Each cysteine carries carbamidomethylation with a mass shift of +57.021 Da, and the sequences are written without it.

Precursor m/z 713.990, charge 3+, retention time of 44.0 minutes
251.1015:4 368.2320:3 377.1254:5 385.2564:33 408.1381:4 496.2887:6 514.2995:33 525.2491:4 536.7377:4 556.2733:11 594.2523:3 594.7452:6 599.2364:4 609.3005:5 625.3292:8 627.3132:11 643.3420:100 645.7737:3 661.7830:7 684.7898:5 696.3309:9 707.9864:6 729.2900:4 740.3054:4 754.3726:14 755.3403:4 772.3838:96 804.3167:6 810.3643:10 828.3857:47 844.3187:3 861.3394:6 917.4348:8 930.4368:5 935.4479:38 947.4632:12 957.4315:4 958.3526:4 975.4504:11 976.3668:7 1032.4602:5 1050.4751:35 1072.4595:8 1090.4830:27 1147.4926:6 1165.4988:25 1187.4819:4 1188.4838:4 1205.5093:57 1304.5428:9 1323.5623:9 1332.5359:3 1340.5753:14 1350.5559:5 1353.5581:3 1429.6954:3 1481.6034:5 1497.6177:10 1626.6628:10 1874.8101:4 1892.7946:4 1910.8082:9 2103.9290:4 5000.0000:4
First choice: TKGPGDASNFDDYEEEPLR
Probability: 99%
PTMs: none
Chemical formula: C91H134N24O36
Share of listed intensity explained: 82%
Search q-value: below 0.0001
Stretches of unproven order: T1-K2, G3-D6, S8-N9, P17-R19
Peak identities:
643.3420 → y5
772.3838 → y6
1205.5093 → b12
828.3857 → b9
935.4479 → y7
1050.4751 → y8
514.2995 → y4
385.2564 → y3
1090.4830 → b11
1165.4988 → y9
754.3726 → y6-H2O
947.4632 → a10
556.2733 → b6
975.4504 → b10
627.3132 → b7
1497.6177 → b14
1626.6628 → b15
1910.8082 → y17
696.3309 → b8-H2O
625.3292 → y5-H2O
917.4348 → y7-H2O
707.9864 → precursor-H2O³⁺
496.2887 → y4-H2O
1147.4926 → y9-H2O
594.7452 → b12-NH3²⁺
1032.4602 → y8-H2O
684.7898 → b13²⁺
609.3005 → b7-H2O
1350.5559 → b13-H2O
1188.4838 → b12-NH3
1892.7946 → y17-H2O
740.3054 → b14-H2O²⁺
536.7377 → b11-H2O²⁺
408.1381 → DYE internal
368.2320 → y3-NH3
594.2523 → b12-H2O²⁺

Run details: The analysed material came from Adineta vaga. Recorded for this sample: material: whole animal soluble protein extract. Digestion of the proteins employed trypsin. The experiment used timsTOF Pro as its mass spectrometer.